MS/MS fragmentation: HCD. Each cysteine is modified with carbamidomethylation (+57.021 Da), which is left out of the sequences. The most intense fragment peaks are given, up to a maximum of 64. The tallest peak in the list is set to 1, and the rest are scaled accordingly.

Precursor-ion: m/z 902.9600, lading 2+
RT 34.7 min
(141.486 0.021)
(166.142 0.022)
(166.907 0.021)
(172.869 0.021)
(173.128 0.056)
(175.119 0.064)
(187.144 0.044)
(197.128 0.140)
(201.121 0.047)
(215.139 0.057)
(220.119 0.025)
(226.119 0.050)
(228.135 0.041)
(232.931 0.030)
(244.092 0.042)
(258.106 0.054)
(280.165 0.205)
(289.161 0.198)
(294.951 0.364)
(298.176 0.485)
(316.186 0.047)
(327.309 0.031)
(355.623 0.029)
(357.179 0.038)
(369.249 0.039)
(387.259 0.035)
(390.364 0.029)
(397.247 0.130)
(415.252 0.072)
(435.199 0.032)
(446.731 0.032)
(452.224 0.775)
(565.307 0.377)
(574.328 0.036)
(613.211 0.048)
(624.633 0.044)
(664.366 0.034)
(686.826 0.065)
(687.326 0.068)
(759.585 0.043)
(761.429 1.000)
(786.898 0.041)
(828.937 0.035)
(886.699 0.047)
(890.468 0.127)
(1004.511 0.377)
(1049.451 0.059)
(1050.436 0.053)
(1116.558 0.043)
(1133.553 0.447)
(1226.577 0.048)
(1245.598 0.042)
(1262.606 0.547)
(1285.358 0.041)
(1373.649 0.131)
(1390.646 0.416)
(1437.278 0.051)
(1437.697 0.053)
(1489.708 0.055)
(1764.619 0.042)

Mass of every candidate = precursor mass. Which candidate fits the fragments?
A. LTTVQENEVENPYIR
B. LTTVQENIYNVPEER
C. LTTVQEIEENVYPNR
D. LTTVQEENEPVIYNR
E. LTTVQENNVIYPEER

(D)

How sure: almost certain
Marked peaks:
761.429  y6
452.224  y3
1262.606  y10
298.176  b3-H2O
1133.553  y9
1390.646  y11
565.307  y4
1004.511  y8
289.161  y2
197.128  b2-H2O
397.247  b4-H2O
890.468  y7
415.252  b4
687.326  y11-NH3^2+
686.826  y11-H2O^2+
175.119  y1
215.139  b2
173.128  internal TV-CO
1489.708  y12
258.106  internal QE
316.186  b3
201.121  internal TV
187.144  a2
244.092  internal EN
228.135  internal VQ
357.179  internal VQE
387.259  a4
435.199  y3-NH3